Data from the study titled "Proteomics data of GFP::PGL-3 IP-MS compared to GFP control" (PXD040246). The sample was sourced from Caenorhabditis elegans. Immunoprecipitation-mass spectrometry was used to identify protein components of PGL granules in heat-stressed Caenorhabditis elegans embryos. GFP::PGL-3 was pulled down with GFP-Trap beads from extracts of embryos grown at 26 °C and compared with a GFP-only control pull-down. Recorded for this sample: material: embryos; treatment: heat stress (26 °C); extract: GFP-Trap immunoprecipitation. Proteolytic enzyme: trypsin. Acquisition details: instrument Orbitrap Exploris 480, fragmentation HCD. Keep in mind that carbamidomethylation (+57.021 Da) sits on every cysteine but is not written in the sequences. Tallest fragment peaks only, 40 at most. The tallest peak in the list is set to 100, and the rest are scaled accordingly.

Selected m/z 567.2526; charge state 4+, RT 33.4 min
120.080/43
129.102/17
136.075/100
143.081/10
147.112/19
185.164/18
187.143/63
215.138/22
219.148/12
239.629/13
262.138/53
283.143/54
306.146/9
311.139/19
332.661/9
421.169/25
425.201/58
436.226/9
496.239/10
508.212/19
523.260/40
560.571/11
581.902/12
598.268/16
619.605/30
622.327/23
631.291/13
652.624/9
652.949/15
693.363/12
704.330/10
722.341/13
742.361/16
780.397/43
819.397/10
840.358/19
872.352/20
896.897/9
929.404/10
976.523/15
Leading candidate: YFVLDECDKM(+15.99)IGDADM(+15.99)RR
Chance of being right: 90%
Mods: oxidation on M10 and oxidation on M16; Theoretical neutral mass: 2264.9864 Da; Precursor error: -2.3 ppm; Matched intensity: 35%; Cleavages seen: 5 of 17; Protein's organism: Caenorhabditis elegans; Neutral mass: 2264.981 Da; Residues the ladder does not order: Y1-F2, D5-D13, A14-D15, M16-R18
What each peak is:
- immonium Y, 136.075
- a2, 283.143
- immonium F, 120.080
- y15^3, 619.605
- y14^2, 872.352
- y14-CH4SO^2, 840.358
- b2, 311.139
- y3^2, 239.629
- y14^3, 581.902
- y5^2, 332.661
- y16^3, 652.624